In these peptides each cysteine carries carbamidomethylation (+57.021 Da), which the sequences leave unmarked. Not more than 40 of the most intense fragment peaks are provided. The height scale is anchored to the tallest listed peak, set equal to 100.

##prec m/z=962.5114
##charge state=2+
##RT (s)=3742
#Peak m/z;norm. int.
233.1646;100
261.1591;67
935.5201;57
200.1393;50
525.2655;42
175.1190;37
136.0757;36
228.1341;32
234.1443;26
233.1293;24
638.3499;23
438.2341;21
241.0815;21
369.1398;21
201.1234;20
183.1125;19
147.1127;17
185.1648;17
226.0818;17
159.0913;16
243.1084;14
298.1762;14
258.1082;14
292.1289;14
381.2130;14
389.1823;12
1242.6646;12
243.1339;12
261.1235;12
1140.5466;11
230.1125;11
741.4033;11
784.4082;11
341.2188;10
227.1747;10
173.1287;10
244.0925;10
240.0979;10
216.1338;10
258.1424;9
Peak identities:
| m/z | ion |
|---|---|
| 147.11 | y1 +K |
| 234.14 | y2 +S |
| 381.21 | y3 +F |
| 438.23 | y4 +G |
| 525.27 | y5 +S |
| 638.35 | y6 +L |
| 935.52 | y9 +PSL |
| 261.16 | b2 +FL |
| 216.13 | y2-18 |
| 233.16 | a2 |
| 173.13 | internal-LS-28 |
| 183.11 | internal-LS-18 |
| 201.12 | internal-LS |
| 227.17 | internal-LL |
| 230.11 | internal-TQ |
| 243.11 | internal-QN |
| 258.14 | internal-LSG |
| 292.13 | internal-SGF |
| 298.18 | internal-PSL |
Leading candidate: FLLSGTQNQPSLLSGFSK
Confidence: very likely
Competing matches: none close
Monoisotopic mass: 1923.0102 Da
Precursor error: -1.0 ppm
Matched intensity: 56%
Precursor neutral mass: 1923.008 Da
Order taken from the database: F1-L2, L3-Q9, P10-L12

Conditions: Protease for the digest: trypsin. Fragmentation | HCD.